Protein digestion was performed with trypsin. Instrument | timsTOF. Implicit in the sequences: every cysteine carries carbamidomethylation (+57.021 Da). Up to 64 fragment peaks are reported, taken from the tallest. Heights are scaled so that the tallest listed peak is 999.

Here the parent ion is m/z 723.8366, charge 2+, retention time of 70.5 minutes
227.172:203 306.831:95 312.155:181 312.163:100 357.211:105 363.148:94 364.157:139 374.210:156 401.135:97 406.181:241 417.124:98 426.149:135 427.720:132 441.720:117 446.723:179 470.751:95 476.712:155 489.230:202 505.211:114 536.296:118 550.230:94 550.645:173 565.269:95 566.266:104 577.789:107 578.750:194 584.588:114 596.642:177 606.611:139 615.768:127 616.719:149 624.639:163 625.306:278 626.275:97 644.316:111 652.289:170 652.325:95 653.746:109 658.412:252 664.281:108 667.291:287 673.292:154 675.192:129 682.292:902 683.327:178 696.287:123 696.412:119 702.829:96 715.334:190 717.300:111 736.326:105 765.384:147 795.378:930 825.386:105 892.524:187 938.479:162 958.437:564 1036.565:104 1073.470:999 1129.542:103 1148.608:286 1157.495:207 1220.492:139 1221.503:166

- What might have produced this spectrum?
  LLM[+15.9949]DYLEFCAR
Confidence: almost certain

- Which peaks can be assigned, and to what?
  227.17 b2, 374.21 b3, 406.18 y3, 489.23 b4, 550.23 internal LEFC, 652.29 b5, 664.28 y5-H2O, 667.29 y10++, 682.29 y5, 715.33 precursor-NH3++, 765.38 b6, 795.38 y6, 958.44 y7, 1073.47 y8, 1220.49 y9, 1221.50 y9 13C